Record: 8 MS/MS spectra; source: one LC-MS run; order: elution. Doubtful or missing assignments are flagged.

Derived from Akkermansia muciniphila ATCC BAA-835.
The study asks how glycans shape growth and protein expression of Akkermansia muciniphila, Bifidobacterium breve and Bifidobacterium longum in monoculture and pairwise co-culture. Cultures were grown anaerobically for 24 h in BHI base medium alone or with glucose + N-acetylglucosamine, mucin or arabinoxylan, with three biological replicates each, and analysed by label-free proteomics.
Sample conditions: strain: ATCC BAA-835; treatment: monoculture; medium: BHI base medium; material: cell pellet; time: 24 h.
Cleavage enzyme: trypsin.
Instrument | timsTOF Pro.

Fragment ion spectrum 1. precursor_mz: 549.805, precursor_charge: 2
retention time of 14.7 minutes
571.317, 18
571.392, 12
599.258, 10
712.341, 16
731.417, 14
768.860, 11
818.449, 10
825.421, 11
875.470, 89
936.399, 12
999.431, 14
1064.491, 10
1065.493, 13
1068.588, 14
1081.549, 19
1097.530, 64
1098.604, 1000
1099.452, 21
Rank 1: no peptide assigned
Neutral mass: 1097.595 Da

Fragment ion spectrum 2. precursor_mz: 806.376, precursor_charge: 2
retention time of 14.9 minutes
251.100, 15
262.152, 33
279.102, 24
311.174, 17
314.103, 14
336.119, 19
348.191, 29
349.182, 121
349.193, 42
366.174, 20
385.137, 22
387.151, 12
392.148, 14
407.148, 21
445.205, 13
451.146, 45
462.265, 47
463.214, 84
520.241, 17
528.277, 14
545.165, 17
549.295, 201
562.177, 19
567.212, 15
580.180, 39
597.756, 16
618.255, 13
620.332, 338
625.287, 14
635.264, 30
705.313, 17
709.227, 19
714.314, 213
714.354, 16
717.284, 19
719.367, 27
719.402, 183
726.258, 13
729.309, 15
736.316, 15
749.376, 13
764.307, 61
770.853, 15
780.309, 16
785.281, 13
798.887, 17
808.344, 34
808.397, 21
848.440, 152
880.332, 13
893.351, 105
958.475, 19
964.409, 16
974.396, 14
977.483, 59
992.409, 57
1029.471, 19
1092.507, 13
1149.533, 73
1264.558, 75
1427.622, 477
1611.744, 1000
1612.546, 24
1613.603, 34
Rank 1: AIYDGDEEVASLSSR - 99%
Theoretical neutral mass: 1610.7424 Da
Neutral mass: 1610.737 Da
Termini: one end was not made by the enzyme
Ion assignments: 262.152: y2 | 336.119: YDG internal | 348.191: b3 | 349.182: y3 | 445.205: b4-H2O | 451.146: YDGD internal | 462.265: y4 | 463.214: b4 | 520.241: b5 | 549.295: y5 | 620.332: y6 | 635.264: b6 | 705.313: y13-H2O++ | 714.314: y13++ | 719.402: y7 | 764.307: b7 | 770.853: y14++ | 848.440: y8 | 893.351: b8 | 974.396: b9-H2O | 977.483: y9 | 992.409: b9 | 1092.507: y10 | 1149.533: y11 | 1264.558: y12 | 1427.622: y13 | 1611.744: precursor

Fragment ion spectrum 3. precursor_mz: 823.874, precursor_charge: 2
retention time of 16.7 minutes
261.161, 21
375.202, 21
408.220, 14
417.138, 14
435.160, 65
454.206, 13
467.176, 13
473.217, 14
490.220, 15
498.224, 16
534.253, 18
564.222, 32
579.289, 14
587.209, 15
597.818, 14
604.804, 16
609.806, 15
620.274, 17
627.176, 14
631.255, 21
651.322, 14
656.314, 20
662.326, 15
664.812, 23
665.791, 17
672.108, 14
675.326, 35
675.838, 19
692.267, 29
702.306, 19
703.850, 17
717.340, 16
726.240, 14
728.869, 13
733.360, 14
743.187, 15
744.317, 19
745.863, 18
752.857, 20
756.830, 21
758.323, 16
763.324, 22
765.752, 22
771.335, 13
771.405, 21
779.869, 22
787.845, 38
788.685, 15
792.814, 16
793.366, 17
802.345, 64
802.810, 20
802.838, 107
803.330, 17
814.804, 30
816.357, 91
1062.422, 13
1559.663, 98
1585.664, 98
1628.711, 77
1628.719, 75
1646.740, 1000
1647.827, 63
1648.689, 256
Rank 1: no peptide assigned
Neutral mass: 1645.733 Da

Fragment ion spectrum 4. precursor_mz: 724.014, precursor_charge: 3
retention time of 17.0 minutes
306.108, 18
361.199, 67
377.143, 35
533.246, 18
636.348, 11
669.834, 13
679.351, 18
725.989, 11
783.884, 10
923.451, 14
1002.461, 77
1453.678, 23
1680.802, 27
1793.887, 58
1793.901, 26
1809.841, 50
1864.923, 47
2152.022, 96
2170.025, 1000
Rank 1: DW[Trp->Kynurenin]ALNIDHAKPGTVDGDWR - 90%
Theoretical neutral mass: 2169.0239 Da
Neutral mass: 2169.020 Da
Ion assignments: 306.108: b2 | 361.199: y2 | 377.143: b3 | 533.246: y4 | 669.834: y12++ | 783.884: y14++ | 1002.461: y9 | 1453.678: y13 | 1680.802: y15 | 1793.887: y16 | 1809.841: b17 | 1864.923: y17 | 2170.025: precursor

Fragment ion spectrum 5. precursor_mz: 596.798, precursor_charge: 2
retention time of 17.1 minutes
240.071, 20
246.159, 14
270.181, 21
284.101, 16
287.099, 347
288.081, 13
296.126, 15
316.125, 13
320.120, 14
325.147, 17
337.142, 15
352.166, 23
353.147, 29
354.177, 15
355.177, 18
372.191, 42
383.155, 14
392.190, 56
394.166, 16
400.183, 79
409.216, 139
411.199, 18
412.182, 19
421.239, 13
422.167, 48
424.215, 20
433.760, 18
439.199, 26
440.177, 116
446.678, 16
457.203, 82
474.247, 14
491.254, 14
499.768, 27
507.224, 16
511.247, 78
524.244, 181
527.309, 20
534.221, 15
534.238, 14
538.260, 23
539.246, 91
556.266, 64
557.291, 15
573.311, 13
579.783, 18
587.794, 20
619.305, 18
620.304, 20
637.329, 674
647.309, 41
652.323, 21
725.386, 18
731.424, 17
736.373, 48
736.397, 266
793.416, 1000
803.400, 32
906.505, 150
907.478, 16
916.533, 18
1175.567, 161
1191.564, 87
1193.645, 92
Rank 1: N[Deamidated]GNLGVLDYAR - 70%; else NGN[Deamidated]LGVLDYAR - 25%
Neutral mass: 1191.581 Da
Ion assignments, taking the likeliest candidate: 246.159: y2 | 270.181: LGV internal | 287.099: b3 | 383.155: b4-NH3 | 392.190: y3-NH3 | 400.183: b4 | 409.216: y3 | 439.199: b5-H2O | 440.177: b5-NH3 | 457.203: b5 | 507.224: y4-NH3 | 524.244: y4 | 538.260: b6-H2O | 539.246: b6-NH3 | 556.266: b6 | 587.794: precursor-H2O++ | 620.304: y5-NH3 | 637.329: y5 | 652.323: b7-NH3 | 736.397: y6 | 793.416: y7 | 906.505: y8

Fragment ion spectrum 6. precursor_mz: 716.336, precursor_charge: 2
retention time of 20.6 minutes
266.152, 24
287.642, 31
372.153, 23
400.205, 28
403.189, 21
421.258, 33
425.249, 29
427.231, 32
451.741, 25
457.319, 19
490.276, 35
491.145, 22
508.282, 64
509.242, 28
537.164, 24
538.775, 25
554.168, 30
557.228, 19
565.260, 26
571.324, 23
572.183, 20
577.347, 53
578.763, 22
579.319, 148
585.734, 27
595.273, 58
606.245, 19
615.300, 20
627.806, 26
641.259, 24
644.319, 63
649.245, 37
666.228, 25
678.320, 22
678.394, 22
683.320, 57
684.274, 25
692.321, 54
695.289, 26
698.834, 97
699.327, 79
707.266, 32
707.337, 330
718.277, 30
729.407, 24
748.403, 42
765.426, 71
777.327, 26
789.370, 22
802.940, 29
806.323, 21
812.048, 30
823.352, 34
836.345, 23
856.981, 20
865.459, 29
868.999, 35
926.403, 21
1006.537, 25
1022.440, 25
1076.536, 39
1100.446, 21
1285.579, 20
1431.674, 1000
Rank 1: no peptide assigned
Neutral mass: 1430.657 Da

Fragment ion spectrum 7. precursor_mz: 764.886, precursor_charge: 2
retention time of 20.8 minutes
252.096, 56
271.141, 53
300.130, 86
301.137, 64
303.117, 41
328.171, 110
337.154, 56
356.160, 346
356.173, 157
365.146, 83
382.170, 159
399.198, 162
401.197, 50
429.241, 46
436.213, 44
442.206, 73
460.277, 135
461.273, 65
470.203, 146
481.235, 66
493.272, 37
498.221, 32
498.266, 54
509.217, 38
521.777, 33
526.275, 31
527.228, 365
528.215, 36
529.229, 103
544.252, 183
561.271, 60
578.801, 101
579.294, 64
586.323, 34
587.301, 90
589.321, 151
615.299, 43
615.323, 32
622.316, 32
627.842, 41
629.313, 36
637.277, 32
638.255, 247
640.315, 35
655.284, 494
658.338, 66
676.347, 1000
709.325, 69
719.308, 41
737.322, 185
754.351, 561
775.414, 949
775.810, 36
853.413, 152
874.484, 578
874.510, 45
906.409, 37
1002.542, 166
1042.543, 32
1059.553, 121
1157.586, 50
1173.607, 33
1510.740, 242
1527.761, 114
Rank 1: C[Pyro-carbamidomethyl]LVNGQVVSEAELK - 70%
Neutral mass: 1527.757 Da
Ion assignments: 271.141: VNG internal | 300.130: NGQ internal | 328.171: a3 | 356.160: b3 | 399.198: VNGQ internal | 460.277: y4 | 470.203: b4 | 509.217: b5-H2O | 521.777: y10-NH3++ | 527.228: b5 | 578.801: y11-NH3++ | 587.301: y11++ | 589.321: y5 | 627.842: y12-H2O++ | 637.277: b6-H2O | 638.255: b6-NH3 | 655.284: b6 | 658.338: y6-H2O | 676.347: y6 | 737.322: b7-NH3 | 754.351: b7 | 775.414: y7 | 853.413: b8 | 874.484: y8 | 1002.542: y9 | 1042.543: y10-NH3 | 1059.553: y10 | 1173.607: y11

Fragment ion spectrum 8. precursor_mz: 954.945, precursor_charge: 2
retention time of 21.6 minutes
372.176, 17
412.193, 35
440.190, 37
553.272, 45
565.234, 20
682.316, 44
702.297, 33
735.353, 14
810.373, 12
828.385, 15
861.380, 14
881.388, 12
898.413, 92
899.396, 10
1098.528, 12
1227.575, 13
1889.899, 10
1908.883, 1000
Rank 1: VN[Ammonia-loss]GWIEESLPVHC[Carbamidomethyl]TER - 70%
Neutral mass: 1907.875 Da
Ion assignments: 372.176: IEE internal | 412.193: a4 | 440.190: b4 | 553.272: b5 | 565.234: y4 | 682.316: b6 | 702.297: y5 | 735.353: y12++ | 828.385: y13++ | 881.388: y7-NH3 | 898.413: y7 | 1098.528: y9 | 1227.575: y10 | 1908.883: precursor